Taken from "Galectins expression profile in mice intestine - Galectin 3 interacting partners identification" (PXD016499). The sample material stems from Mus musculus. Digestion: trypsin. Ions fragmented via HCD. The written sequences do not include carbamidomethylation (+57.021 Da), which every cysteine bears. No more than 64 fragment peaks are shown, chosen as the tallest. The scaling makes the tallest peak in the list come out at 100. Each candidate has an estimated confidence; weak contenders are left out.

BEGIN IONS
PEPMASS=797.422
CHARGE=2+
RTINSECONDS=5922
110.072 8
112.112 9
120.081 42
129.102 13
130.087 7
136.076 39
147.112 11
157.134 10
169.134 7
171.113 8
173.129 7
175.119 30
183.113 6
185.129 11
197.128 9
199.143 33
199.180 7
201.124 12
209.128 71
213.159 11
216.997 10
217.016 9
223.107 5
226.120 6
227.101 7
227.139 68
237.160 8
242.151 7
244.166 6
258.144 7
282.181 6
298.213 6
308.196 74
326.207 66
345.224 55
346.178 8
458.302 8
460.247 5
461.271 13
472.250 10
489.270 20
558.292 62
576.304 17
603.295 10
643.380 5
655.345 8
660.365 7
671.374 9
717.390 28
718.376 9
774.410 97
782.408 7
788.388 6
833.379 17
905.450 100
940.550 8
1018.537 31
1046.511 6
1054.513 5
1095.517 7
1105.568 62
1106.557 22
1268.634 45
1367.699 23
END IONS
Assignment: [Delta:H(2)C(2)]-ISVYSIMGGSIDGLR
Chance of being right: 90%
Runners-up: n/a
Explained intensity: 74% | Backbone bonds with an ion: 11 of 14 | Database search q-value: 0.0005 | Source protein: Protein transport protein Sec31A (Sec31a, Q3UPL0) | Protein positions: 328-342 | Protein's organism: Mus musculus | Neutral mass: 1592.829 Da
Assigned peaks: 175.12 -> y1+, 345.22 -> y3+, 460.25 -> y4+, 660.37 -> y6+, 717.39 -> y7+, 774.41 -> y8+, 905.45 -> y9+, 1018.54 -> y10+, 1105.57 -> y11+, 1268.63 -> y12+, 1367.70 -> y13+, 227.14 -> b2+, 326.21 -> b3+, 489.27 -> b4+, 576.30 -> b5+, 209.13 -> b2-H2O+, 308.20 -> b3-H2O+, 558.29 -> b5-H2O+, 671.37 -> b6-H2O+, 112.11 -> a1+, 199.14 -> a2+, 298.21 -> a3+, 171.11 -> internal GL, 173.13 -> internal SI-CO, 183.11 -> internal SI-H2O, 201.12 -> internal SI, 258.14 -> internal GSI, 136.08 -> imm(Y)